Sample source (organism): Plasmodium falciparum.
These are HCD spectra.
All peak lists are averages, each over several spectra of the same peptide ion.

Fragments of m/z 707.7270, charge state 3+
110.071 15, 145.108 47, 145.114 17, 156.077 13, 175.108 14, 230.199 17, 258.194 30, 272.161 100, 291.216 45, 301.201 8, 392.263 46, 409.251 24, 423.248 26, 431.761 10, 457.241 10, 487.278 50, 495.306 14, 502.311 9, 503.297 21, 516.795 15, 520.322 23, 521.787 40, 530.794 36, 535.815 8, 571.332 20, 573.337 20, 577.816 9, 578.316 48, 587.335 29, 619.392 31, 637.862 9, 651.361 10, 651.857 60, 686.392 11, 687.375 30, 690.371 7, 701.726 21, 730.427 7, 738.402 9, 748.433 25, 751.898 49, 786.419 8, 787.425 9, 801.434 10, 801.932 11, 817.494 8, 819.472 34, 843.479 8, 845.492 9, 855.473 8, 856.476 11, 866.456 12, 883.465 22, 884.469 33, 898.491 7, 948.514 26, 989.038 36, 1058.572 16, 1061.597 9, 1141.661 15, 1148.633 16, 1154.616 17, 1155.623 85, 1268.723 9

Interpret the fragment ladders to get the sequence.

The 3+ precursor at m/z 707.7270 corresponds to a neutral mass of 2120.159 Da.

Series: y; read from: C-terminus; start: water plus a proton (19.018):
y1 291.216: +272.198 = K(+144.10)
y2 392.263: +101.047 = T
y3 520.322: +128.059 = Q
y4 619.392: +99.070 = V
y5 748.433: +129.041 = E
y6 819.472: +71.039 = A
y7 948.514: +129.042 = E
y8 1061.597: +113.083 = L/I
y9 1148.633: +87.036 = S
Subtracting the last y ion from MH+: 972.53 = a gap that this step does not resolve

Partial sequence: <gap 972.53>SLEAEVQTK(itraq4). Mass does not tell L from I, so L stands for either.

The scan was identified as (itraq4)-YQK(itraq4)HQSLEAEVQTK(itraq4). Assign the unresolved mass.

972.53: (itraq4)-YQK(itraq4)HQ, 972.538 by calculation
Whole peptide: calculated 2120.159 Da, measured 2120.159.

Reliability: firm
Peak identities: 110.071: Imm-H | 145.108: intact tag | 291.216: y1 | 392.263: y2 | 423.248: b4++ | 487.278: b5++ | 502.311: y3-H2O | 503.297: y3-NH3 | 520.322: y3 | 521.787: b6-H2O++ | 530.794: b6++ | 587.335: b7++ | 619.392: y4 | 651.857: b8++ | 687.375: b9++ | 701.726: prec-H2O+++ | 730.427: y5-H2O | 748.433: y5 | 751.898: b10++ | 801.434: b11++ | 801.932: b11++ isotope | 817.494: a4 | 819.472: y6 | 843.479: y12++ | 845.492: b4 | 948.514: y7 | 1061.597: y8 | 1148.633: y9